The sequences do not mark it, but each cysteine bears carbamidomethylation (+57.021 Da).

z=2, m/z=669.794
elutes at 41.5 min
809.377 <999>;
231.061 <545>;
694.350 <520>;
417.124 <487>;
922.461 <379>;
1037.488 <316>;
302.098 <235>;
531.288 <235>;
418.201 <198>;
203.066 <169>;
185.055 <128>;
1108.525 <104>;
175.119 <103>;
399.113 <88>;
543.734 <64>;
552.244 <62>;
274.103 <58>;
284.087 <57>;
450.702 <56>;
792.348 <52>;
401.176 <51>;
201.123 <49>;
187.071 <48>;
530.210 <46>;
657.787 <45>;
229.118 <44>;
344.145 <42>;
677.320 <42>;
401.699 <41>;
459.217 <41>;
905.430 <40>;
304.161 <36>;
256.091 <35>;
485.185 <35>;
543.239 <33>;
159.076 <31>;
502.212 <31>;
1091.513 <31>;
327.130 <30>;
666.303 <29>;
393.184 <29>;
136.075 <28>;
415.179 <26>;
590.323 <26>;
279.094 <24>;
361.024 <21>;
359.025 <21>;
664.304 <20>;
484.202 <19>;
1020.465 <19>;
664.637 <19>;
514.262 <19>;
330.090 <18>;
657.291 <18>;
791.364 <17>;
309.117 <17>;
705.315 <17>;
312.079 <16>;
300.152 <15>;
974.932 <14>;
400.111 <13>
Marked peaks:
  175.119 y1
  304.161 y2
  418.201 y3
  531.288 y4
  694.350 y5
  809.377 y6
  922.461 y7
  1037.488 y8
  1108.525 y9
  231.061 b2
  302.098 b3
  417.124 b4
  530.210 b5
  401.176 y3-NH3
  514.262 y4-NH3
  677.320 y5-NH3
  791.364 y6-H2O
  792.348 y6-NH3
  905.430 y7-NH3
  1020.465 y8-NH3
  284.087 b3-H2O
  399.113 b4-H2O
  203.066 a2
  274.103 a3
  502.212 a5
  159.076 internal DA-CO
  187.071 internal DA
  201.123 internal DI-CO
  229.118 internal DI
  279.094 internal DY
  300.152 internal ADI
  344.145 internal DID
  415.179 internal DADI
  136.075 immonium Y
What it could be:
1. DDADIDYINER, probability 99%
PTMs: none | Molecular formula: C55H83N15O24 | Bonds covered: 9 of 10 | Precursor neutral mass: 1337.573 Da | Order not fixed by the main ion series: none

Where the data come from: The sample material stems from Homo sapiens. Precursors were fragmented using HCD.